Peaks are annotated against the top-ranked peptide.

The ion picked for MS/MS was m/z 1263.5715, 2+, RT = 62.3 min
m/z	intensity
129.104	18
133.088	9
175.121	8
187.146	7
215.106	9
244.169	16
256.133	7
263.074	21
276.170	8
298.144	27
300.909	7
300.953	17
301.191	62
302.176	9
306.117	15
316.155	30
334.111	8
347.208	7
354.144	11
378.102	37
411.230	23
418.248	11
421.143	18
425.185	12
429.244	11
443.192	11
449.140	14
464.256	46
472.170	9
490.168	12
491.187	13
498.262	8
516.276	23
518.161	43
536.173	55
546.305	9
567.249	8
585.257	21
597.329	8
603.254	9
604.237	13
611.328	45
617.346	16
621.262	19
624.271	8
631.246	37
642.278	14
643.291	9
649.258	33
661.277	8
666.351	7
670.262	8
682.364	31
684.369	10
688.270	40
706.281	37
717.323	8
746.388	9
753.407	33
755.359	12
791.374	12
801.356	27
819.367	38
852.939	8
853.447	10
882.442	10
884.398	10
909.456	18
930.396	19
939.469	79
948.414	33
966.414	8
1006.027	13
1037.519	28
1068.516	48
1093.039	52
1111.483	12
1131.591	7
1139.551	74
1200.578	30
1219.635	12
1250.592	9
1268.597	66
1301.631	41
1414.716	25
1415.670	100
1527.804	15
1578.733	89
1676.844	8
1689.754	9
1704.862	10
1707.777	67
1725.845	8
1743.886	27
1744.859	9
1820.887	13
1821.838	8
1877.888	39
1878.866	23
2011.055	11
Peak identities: y13 (1415.670), y14 (1578.733), y9 (939.469), y11 (1139.551), y15 (1707.777), y12 (1268.597), y3 (301.191), b5 (536.173), y10 (1068.516), y4 (464.256), y5 (611.328), b5-H2O (518.161), b7-H2O (688.270), y17 (1877.888), b8 (819.367), b6-H2O (631.246), int. M[Oxidation]DD (378.102), b7 (706.281), y7 (753.407), b9 (948.414), b6 (649.258), y6 (682.364), b8-H2O (801.356), int. M[Oxidation]D (263.074), b6-CH4SO (585.257), a6 (621.262), b9-H2O (930.396), y1-H2O (129.104), b4 (421.143), y2 (244.169), b3 (306.117), int. AM[Oxidation]DD (449.140), b7-CH4SO (642.278), int. M[Oxidation]DDL (491.187), b10 (1111.483), a8 (791.374), y8 (882.442), y12-H2O (1250.592), y15-H2O (1689.754), int. AM[Oxidation]D (334.111)
Top candidate: SAM[Oxidation]DDLGLEYFEAEGEAAFYGPK - 0.99
Chemical formula: C113H160N24O40S
Calculated mass: 2525.0944 Da
Bonds covered: 19 of 22
Organism: Brochothrix thermosphacta
Precursor neutral mass: 2525.128 Da
Order not shown by the fragments: S1-M3, P22-K23

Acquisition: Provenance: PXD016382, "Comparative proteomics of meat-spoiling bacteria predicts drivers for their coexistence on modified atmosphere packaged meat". The sample: material: bacterial cells; medium: meat simulation medium; time: exponential growth phase. The digestion used trypsin. Fragmentation: HCD; instrument: Q Exactive HF-X.